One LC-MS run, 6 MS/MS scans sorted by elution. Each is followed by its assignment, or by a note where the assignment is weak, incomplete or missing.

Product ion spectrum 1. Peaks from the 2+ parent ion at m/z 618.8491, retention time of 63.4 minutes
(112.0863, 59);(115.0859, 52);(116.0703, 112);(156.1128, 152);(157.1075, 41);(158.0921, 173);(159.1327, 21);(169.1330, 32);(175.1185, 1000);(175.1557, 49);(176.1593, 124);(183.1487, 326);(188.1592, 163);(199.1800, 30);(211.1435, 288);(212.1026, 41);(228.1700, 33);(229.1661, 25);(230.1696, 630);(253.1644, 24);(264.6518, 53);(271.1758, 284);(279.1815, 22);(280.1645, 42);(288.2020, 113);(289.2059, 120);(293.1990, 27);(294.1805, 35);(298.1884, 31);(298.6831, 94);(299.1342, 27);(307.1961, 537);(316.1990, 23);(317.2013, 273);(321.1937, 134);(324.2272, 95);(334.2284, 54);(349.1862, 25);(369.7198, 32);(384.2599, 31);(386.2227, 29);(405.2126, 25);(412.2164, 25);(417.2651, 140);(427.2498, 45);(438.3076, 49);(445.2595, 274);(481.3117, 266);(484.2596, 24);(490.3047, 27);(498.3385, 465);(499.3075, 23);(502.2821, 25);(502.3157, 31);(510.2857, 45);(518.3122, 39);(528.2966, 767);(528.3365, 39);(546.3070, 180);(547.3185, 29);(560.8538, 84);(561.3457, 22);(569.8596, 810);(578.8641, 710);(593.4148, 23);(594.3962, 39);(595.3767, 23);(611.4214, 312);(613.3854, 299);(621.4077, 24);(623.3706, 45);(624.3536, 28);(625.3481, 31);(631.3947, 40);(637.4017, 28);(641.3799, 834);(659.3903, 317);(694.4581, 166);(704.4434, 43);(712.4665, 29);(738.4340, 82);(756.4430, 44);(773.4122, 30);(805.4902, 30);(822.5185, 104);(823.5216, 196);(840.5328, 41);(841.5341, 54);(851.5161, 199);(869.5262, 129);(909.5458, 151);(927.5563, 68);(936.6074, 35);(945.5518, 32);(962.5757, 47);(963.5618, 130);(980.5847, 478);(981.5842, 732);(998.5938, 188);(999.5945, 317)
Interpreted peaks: 112.0863: immonium R-NH3, 157.1075: y1-H2O, 158.0921: y1-NH3, 175.1185: y1, 183.1487: int LP-CO, 211.1435: int LP, 230.1696: tag ion, 271.1758: y2-NH3, 288.2020: y2, 289.2059: a1, 317.2013: b1, 324.2272: int LPI, 384.2599: y3-NH3, 417.2651: a2, 427.2498: b2-H2O, 445.2595: b2, 481.3117: y4-NH3, 498.3385: y4, 528.2966: b3-H3PO4, 569.8596: p-H3PO4(2+), 594.3962: y5-NH3, 611.4214: y5, 641.3799: b4-H3PO4, 694.4581: y6-H3PO4, 738.4340: b5-H3PO4, 822.5185: y7-H3PO4, 851.5161: b6-H3PO4
First choice: [TMT6plex]-SQT[Phospho]LPIIR - 99%
Mods: a TMT 6/10/11-plex tag on the N-terminus and phosphorylation on T3
Theoretical neutral mass: 1235.6842 Da
Cleavages seen: 6 of 7
From protein: Dedicator of cytokinesis protein 10 (DOCK10, Q96BY6)
Protein positions: 1438-1445

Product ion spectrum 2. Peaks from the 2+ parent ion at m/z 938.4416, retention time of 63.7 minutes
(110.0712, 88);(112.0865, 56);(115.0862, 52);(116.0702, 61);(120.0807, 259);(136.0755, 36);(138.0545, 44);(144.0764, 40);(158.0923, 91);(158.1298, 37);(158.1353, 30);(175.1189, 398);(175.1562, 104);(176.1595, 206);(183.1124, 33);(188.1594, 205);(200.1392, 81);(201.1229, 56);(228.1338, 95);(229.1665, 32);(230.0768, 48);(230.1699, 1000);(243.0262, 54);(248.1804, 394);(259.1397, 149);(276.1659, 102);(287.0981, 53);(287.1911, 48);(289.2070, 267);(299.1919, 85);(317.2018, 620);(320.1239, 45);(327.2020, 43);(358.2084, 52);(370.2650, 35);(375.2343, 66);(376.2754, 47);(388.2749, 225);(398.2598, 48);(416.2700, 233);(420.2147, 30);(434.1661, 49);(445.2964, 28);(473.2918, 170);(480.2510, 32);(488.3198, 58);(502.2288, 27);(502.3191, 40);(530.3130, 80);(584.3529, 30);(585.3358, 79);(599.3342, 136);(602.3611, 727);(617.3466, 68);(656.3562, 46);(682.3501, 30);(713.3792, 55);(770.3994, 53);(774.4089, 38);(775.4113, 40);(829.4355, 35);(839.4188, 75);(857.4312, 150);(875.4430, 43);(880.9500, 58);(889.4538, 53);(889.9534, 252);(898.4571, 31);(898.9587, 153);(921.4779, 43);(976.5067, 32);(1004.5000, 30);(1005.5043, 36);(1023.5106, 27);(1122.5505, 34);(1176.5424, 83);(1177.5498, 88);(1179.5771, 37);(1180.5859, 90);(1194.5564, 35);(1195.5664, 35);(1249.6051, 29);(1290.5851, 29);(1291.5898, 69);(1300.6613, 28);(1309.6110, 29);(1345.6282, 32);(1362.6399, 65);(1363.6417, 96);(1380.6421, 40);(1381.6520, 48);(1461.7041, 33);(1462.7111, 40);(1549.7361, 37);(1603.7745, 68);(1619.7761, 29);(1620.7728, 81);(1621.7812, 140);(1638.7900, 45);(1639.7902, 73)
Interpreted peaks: 112.0865: immonium R-NH3, 120.0807: immonium F, 158.0923: y1-NH3, 175.1189: y1, 183.1124: int VT-H2O, 200.1392: int NL-CO, 201.1229: int VT, 228.1338: int NL, 230.0768: int DN, 230.1699: tag ion, 259.1397: y2-NH3, 276.1659: y2, 287.0981: int GDN, 289.2070: a1, 317.2018: b1, 320.1239: int FGD, 327.2020: int NLV, 358.2084: y3-NH3, 375.2343: y3, 388.2749: a2, 398.2598: b2-H2O, 416.2700: b2, 434.1661: int FGDN, 445.2964: a3, 473.2918: b3, 488.3198: y4, 502.3191: a4, 530.3130: b4, 584.3529: y5-H2O, 585.3358: y5-NH3, 599.3342: b5-H3PO4, 602.3611: y5, 656.3562: b6-H3PO4, 713.3792: b7-H3PO4, 770.3994: b8-H3PO4, 774.4089: y7, 857.4312: b9-H3PO4, 889.4538: p-H3PO4(2+), 921.4779: y8, 1004.5000: b10-H3PO4, 1005.5043: b10-H3PO4+i, 1122.5505: y11, 1176.5424: b12-H3PO4, 1177.5498: b12-H3PO4+i, 1179.5771: y12, 1290.5851: b13-H3PO4, 1362.6399: y15-H3PO4, 1363.6417: y15-H3PO4+i, 1461.7041: y16-H3PO4, 1462.7111: y16-H3PO4+i
First choice: [TMT6plex]-SVGGS[Phospho]GGGSFGDNLVTR - 98%
Mods: a TMT 6/10/11-plex tag on the N-terminus and phosphorylation on S5
Theoretical neutral mass: 1874.8727 Da
Cleavages seen: 13 of 16
From protein: Prelamin-A/C (LMNA, P02545)
Protein positions: 628-644

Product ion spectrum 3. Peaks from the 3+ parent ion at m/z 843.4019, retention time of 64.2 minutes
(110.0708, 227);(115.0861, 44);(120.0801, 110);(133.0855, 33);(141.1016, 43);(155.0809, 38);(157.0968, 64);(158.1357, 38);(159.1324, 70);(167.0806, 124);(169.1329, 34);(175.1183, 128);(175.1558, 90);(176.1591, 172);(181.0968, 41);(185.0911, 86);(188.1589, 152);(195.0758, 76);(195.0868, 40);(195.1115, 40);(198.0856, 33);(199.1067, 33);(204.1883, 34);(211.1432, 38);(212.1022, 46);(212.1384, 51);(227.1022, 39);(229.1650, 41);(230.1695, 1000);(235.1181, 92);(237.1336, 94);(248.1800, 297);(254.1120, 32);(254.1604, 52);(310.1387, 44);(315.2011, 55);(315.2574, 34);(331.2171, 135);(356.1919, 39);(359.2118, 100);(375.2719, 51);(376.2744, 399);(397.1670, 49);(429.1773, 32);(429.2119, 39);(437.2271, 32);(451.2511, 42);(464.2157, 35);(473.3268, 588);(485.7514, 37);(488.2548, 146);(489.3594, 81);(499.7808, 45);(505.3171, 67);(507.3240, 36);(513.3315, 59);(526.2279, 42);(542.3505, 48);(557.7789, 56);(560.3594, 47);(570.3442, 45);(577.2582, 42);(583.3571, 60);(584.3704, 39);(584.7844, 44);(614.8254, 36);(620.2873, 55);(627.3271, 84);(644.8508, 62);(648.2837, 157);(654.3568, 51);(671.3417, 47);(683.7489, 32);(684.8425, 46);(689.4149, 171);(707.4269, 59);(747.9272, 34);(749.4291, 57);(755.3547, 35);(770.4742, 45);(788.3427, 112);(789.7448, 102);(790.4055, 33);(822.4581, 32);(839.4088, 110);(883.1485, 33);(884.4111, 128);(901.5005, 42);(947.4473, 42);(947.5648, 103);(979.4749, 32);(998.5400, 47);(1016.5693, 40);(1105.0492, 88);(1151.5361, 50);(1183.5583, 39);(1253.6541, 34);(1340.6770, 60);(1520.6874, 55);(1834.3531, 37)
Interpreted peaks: 120.0801: immonium F, 230.1695: tag ion, 310.1387: int PPD, 331.2171: a1, 359.2118: b1, 376.2744: y1, 451.2511: y6-H2O(2+), 473.3268: y2, 488.2548: b2, 499.7808: y7-H2O(2+), 542.3505: y3-H2O, 560.3594: y3, 620.2873: a3, 648.2837: b3, 689.4149: y4-H2O, 707.4269: y4, 822.4581: y5, 884.4111: b5-NH3, 901.5005: y6-H2O, 998.5400: y7-H2O, 1183.5583: y8
First choice: [TMT6plex]-EEC[Carbamidomethyl]PRPM[Oxidation]SIS[Phospho]PPDFSPK[TMT6plex] - 95%
Mods: a TMT 6/10/11-plex tag on the N-terminus, carbamidomethylation on C3, oxidation on M7, phosphorylation on S10 and a TMT 6/10/11-plex tag on K17
Theoretical neutral mass: 2527.1894 Da
Cleavages seen: 9 of 16
From protein: Microtubule-associated protein 1B (MAP1B, P46821)
Protein positions: 1611-1627

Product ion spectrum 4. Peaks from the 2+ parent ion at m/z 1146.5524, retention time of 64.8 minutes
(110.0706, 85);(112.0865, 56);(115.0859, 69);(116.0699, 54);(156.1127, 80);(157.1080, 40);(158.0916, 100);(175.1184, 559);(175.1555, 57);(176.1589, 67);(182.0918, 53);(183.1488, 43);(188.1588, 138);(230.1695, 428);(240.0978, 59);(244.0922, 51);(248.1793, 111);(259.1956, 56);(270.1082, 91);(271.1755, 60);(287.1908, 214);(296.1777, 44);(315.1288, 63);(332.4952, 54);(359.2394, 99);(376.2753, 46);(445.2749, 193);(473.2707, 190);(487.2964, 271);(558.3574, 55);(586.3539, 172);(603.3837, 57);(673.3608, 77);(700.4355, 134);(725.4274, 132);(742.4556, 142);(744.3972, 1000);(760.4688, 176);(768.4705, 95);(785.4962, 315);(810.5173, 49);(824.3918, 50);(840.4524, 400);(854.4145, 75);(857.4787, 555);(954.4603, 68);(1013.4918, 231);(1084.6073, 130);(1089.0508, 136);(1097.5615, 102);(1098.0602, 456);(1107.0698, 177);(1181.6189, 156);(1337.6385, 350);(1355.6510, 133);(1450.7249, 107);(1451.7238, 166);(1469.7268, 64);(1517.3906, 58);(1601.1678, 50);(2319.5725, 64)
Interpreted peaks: 112.0865: immonium R-NH3, 157.1080: y1-H2O, 158.0916: y1-NH3, 175.1184: y1, 230.1695: tag ion, 244.0922: int GDA, 259.1956: a1, 270.1082: int PGD, 271.1755: y2-NH3, 287.1908: b1, 315.1288: int GEQ, 359.2394: y3, 445.2749: a2, 473.2707: b2, 487.2964: y4, 558.3574: a3, 586.3539: b3, 673.3608: y6, 725.4274: b4-NH3, 742.4556: b4, 744.3972: y7, 840.4524: b5-NH3, 854.4145: b15-H3PO4(2+), 857.4787: b5, 954.4603: y18-H3PO4(2+), 1013.4918: y10, 1097.5615: p-H3PO4(2+), 1181.6189: b9-H3PO4, 1337.6385: y14-H3PO4, 1450.7249: b12-H3PO4, 1451.7238: b12-H3PO4+i
First choice: [TMT6plex]-GWLRDPSAS[Phospho]PGDAGEQAIR - 70%; else [TMT6plex]-GWLRDPS[Phospho]ASPGDAGEQAIR - 30%
From protein: Vinculin (VCL, P18206)
Protein positions: 282-300

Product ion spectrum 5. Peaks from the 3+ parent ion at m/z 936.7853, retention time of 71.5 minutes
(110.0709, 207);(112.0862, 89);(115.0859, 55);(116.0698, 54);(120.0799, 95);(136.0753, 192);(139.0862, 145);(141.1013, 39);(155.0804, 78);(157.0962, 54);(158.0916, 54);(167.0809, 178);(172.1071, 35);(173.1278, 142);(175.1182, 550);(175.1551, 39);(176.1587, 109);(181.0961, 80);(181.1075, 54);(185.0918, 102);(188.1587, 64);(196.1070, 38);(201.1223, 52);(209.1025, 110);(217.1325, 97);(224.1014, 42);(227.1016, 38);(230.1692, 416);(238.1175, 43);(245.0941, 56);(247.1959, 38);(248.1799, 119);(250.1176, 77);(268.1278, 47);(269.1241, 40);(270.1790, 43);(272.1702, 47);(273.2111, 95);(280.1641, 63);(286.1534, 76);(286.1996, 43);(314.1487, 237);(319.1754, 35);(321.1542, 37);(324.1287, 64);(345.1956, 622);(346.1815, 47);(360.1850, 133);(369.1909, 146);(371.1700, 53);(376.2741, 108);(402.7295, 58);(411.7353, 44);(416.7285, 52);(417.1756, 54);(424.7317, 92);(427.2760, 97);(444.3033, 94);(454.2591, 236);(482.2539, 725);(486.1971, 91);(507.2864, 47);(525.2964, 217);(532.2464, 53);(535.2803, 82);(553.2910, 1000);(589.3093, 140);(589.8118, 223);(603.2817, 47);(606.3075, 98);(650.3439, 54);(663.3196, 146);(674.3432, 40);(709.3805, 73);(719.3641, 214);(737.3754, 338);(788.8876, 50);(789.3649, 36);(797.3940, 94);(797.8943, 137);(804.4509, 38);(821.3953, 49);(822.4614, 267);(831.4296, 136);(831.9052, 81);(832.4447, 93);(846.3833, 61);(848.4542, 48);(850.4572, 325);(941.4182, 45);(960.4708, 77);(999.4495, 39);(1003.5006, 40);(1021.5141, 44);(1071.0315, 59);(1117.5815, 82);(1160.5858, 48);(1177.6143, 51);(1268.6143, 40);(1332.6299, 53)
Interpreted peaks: 110.0709: immonium H, 112.0862: immonium R-NH3, 120.0799: immonium F, 157.0962: int PS-CO, 158.0916: y1-NH3, 167.0809: int PS-H2O, 173.1278: int SI-CO, 175.1182: y1, 181.1075: int HA-CO, 185.0918: int PS, 201.1223: int SI, 209.1025: int HA, 230.1692: tag ion, 345.1956: b1, 360.1850: b5-H2O(2+), 369.1909: b5(2+), 416.7285: b6-H2O(2+), 417.1756: int PFGD, 424.7317: y7(2+), 427.2760: y3-NH3, 444.3033: y3, 454.2591: a2, 482.2539: b2, 525.2964: a3, 535.2803: b3-H2O, 553.2910: b3, 589.3093: y10(2+), 650.3439: b4, 709.3805: a5, 719.3641: b5-H2O, 737.3754: b5, 788.8876: y14-NH3(2+), 797.3940: y14(2+), 797.8943: y14(2+)+i, 822.4614: a6, 831.4296: y7-NH3, 831.9052: y15-H3PO4(2+), 832.4447: b6-H2O, 848.4542: y7, 850.4572: b6, 960.4708: y8-NH3, 1117.5815: b9-H3PO4, 1160.5858: y10-NH3, 1177.6143: y10, 1268.6143: b22-H3PO4(2+), 1332.6299: y12-NH3
First choice: [TMT6plex]-DHAPSIPTS[Phospho]PFGDSLESSTELRR - 95%
Mods: a TMT 6/10/11-plex tag on the N-terminus and phosphorylation on S9
Theoretical neutral mass: 2807.3330 Da
Cleavages seen: 11 of 22
From protein: Microtubule cross-linking factor 1 (MTCL1, Q9Y4B5)
Protein positions: 614-636

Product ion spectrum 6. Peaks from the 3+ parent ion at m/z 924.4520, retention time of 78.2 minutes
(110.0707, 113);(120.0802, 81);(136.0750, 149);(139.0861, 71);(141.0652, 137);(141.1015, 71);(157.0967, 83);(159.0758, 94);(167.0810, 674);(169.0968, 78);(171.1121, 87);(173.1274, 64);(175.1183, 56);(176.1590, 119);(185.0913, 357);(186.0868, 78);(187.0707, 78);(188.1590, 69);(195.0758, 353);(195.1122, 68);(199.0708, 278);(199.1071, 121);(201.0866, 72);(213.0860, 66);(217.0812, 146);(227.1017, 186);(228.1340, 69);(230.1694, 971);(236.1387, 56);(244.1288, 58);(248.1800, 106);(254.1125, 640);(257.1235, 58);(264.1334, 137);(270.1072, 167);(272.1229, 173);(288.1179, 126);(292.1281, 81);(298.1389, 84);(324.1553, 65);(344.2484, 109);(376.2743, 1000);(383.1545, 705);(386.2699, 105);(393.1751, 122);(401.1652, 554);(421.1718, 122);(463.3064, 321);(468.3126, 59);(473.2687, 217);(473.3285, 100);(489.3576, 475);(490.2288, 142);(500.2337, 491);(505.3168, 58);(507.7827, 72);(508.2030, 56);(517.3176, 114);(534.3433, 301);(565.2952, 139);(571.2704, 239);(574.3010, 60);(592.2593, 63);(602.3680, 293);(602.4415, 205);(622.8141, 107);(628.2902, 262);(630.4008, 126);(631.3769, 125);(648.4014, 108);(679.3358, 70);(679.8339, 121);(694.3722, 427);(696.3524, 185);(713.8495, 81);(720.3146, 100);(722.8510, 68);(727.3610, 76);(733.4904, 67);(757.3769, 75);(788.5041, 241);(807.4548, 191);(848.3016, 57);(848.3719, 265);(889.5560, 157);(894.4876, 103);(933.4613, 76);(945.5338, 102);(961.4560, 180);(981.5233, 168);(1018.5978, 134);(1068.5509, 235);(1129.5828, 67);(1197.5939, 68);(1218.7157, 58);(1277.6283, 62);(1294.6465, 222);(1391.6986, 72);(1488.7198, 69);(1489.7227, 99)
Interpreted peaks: 136.0750: immonium Y, 230.1694: tag ion, 376.2743: y1, 386.2699: b1, 468.3126: b2-NH3, 473.2687: b6-H3PO4(2+), 489.3576: y2, 574.3010: b8-H3PO4(2+), 602.4415: y3, 631.3769: b3-NH3, 648.4014: b3, 788.5041: y5, 889.5560: y6, 945.5338: b6-H3PO4, 1018.5978: y7
First choice: [TMT6plex]-RVYLS[Phospho]DSDNNS[Phospho]LETGEILK[TMT6plex] - 55%; else [TMT6plex]-RVYLS[Phospho]DS[Phospho]DNNSLETGEILK[TMT6plex] - 40%
From protein: Bromodomain and WD repeat-containing protein 1 (BRWD1, Q9NSI6)
Protein positions: 1601-1619

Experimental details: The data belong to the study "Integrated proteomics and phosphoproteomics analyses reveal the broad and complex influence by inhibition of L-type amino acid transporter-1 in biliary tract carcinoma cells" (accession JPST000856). Organism of origin: Homo sapiens. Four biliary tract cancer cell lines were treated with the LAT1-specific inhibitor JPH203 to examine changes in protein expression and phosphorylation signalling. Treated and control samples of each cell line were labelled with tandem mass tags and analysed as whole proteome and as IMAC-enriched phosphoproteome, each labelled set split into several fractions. Sample details: strain: KKU-100; material: biliary tract cancer cells; extract: IMAC phosphopeptide enrichment. Proteolysis: trypsin. For these measurements the instrument was Q Exactive.